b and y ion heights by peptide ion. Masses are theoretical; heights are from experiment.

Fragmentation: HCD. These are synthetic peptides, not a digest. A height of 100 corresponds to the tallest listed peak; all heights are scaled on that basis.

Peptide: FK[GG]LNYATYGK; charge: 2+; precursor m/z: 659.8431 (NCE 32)
[
929.47 [100] (y8)
816.39 [45] (y7)
367.20 [36] (y3)
204.13 [34] (y2)
468.25 [31] (y4)
702.35 [21] (y6)
539.28 [19] (y5)
390.21 [18] (b2)
586.31 [15] (y9^2+)
503.30 [14] (b3)
147.11 [10] (y1)
1171.61 [7] (y9)
780.40 [6] (b5)
851.44 [6] (b6)
952.49 [4] (b7)
617.34 [3] (b4)
]

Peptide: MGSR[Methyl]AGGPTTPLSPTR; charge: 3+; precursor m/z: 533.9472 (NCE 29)
[
670.39 [100] (y6)
335.70 [57] (y6^2+)
460.25 [36] (y4)
930.45 [31] (b10)
573.34 [20] (y5)
631.30 [18] (b7)
373.22 [10] (y3)
829.40 [10] (b9)
734.90 [8] (y15^2+)
771.44 [7] (y7)
386.22 [5] (y7^2+)
415.20 [4] (b9^2+)
872.48 [4] (y8)
364.68 [3] (b8^2+)
175.12 [1] (y1)
465.73 [1] (b10^2+)
577.81 [1] (y12^2+)
706.39 [1] (y14^2+)
]

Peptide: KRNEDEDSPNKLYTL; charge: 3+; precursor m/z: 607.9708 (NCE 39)
[
887.39 [100] (b7)
132.10 [97] (y1)
233.15 [79] (y2)
643.32 [79] (b5)
974.42 [45] (b8)
322.16 [34] (b5^2+)
713.85 [28] (b12^2+)
444.20 [24] (b7^2+)
528.29 [24] (b4)
772.36 [24] (b6)
1185.51 [24] (b10)
487.71 [21] (b8^2+)
285.20 [14] (b2)
536.24 [14] (b9^2+)
593.26 [14] (b10^2+)
657.31 [14] (b11^2+)
386.68 [10] (b6^2+)
399.25 [10] (b3)
424.75 [7] (y7^2+)
795.38 [7] (b13^2+)
848.49 [7] (y7)
264.65 [3] (b4^2+)
712.33 [3] (y12^2+)
751.43 [3] (y6)
]

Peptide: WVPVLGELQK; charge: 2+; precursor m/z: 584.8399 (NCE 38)
[
687.40 [100] (y6)
883.52 [83] (y8)
574.32 [57] (y5)
147.11 [38] (y1)
786.47 [32] (y7)
388.26 [29] (y3)
275.17 [22] (y2)
286.15 [20] (b2)
442.27 [10] (y8^2+)
517.30 [10] (y4)
982.59 [2] (y9)
]